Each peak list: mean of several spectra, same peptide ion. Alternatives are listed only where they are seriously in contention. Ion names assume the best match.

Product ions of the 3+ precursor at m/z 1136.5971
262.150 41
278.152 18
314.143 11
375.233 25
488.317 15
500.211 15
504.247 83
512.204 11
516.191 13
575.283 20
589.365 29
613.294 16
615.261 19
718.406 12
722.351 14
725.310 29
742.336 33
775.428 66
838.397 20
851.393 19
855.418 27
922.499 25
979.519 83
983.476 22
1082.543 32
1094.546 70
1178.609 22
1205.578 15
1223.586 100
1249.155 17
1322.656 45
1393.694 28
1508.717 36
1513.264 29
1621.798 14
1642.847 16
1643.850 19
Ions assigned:
- y2, 278.152
- y4, 504.247
- y5, 575.283
- y6, 722.351
- y7, 851.393
- y10, 1178.609
- y14, 1642.847
- y30++, 1513.264
- b13-H2O, 1094.546
- b16-H2O, 1393.694
- y14 13C, 1643.850
Likeliest peptide: VAVIGGGN[Deamidated]SGVEAAIDLAGIVEHVTLLEFAPEMK (60%) or another sequence or form (40%)

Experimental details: Sample species: Escherichia coli. Method used for fragmentation: HCD.